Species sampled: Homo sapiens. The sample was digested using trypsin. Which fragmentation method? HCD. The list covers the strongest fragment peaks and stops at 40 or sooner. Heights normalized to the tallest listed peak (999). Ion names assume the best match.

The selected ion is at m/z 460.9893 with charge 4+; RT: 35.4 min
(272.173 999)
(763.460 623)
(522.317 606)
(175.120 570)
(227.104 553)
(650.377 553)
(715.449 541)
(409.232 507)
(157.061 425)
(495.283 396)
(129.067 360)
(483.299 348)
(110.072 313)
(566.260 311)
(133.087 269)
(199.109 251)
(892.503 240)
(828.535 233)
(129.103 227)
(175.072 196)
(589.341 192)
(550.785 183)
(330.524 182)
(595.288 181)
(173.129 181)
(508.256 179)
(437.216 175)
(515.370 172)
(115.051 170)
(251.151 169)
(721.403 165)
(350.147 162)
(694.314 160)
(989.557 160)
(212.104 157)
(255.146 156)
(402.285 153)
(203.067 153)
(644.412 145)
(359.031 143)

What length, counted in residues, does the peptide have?
Residues: 19.

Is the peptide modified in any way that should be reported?
No reportable modification.

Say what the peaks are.
175.12 is y1, 272.17 is y2, 409.23 is y3, 522.32 is y4, 650.38 is y5, 763.46 is y6, 892.50 is y7, 989.56 is y8, 495.28 is y8²⁺, 330.52 is y8³⁺, 129.07 is b2, 566.26 is b7, 694.31 is b9, 255.15 is y2-NH3, 115.05 is internal-GG, 199.11 is internal-EP-CO, 212.10 is internal-PGG, 227.10 is internal-EP, 251.15 is internal-LH, 437.22 is internal-PPGGAG, 110.07 is imm. H

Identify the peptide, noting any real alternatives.
GAEPPGGAGASPELQLHPR
Conf.: 99%

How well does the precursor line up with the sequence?
A theoretical m/z of 460.9880 puts the error at +2.9 ppm.